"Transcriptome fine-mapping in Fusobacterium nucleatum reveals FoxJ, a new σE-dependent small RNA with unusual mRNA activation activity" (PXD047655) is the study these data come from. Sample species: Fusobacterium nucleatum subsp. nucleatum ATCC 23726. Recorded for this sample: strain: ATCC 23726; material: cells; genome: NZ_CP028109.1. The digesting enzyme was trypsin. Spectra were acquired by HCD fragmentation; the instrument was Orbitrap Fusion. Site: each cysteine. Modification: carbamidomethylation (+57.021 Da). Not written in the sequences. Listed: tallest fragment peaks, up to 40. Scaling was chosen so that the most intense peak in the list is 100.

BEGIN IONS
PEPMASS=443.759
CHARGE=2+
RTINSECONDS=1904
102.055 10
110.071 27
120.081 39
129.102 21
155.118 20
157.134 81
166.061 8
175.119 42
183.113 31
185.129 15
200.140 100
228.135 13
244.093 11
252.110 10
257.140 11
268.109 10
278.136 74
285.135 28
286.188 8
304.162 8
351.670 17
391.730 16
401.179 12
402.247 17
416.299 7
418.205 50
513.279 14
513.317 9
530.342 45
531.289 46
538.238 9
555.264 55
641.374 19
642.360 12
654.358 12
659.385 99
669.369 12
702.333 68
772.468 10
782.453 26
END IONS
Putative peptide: NLENIRK - firm
Mods: none
Chemical formula: C37H67N13O12
Calculated mass: 885.5032 Da
Share of listed intensity explained: 33%
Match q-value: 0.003
Protein's organism: Fusobacterium nucleatum
Precursor neutral mass: 885.503 Da
Order taken from the database: I5-K7
Peaks accounted for:
mz,ion
102.055,E immonium
129.102,y1-H2O
200.140,a2
228.135,b2
286.188,y2-NH3
416.299,y3
513.279,ENIR internal
513.317,y4-NH3
530.342,y4
641.374,y5-H2O
642.360,y5-NH3
659.385,y5
772.468,y6